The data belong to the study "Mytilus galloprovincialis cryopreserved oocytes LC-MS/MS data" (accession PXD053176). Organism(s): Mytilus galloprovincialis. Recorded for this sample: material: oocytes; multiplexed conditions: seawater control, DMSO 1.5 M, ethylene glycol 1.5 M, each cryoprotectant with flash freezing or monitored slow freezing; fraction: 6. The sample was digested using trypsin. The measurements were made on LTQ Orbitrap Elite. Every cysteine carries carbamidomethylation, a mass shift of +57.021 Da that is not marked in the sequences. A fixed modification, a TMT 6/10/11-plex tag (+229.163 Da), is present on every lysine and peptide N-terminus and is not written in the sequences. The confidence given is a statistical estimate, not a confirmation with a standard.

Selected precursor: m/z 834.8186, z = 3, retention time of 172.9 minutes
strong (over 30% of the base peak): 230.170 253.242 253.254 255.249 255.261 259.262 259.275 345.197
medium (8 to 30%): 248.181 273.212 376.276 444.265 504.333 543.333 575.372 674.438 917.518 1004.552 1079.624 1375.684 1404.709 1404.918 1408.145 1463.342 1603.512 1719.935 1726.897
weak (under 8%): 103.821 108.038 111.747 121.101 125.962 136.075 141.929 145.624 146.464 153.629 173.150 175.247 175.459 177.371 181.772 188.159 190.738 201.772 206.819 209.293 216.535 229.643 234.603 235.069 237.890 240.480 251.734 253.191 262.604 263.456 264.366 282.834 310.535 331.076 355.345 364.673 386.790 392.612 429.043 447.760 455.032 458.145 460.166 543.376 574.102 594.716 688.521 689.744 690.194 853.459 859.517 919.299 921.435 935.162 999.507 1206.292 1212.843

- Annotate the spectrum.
  * 345.197 = b1
* 230.170 = tag ion
* 376.276 = y1
* 575.372 = y3
* 1004.552 = y7
* 444.265 = b2
* 674.438 = y4
* 543.333 = b3
* 504.333 = y2
* 917.518 = y6
* 1079.624 = y15²⁺

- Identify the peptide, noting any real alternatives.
  N(+0.98)VVNKLEEISNEVAQK
Match confidence: very high, 99%
Not ruled out: none found

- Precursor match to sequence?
  The theoretical m/z is 834.8176, which gives an error of +1.2 ppm.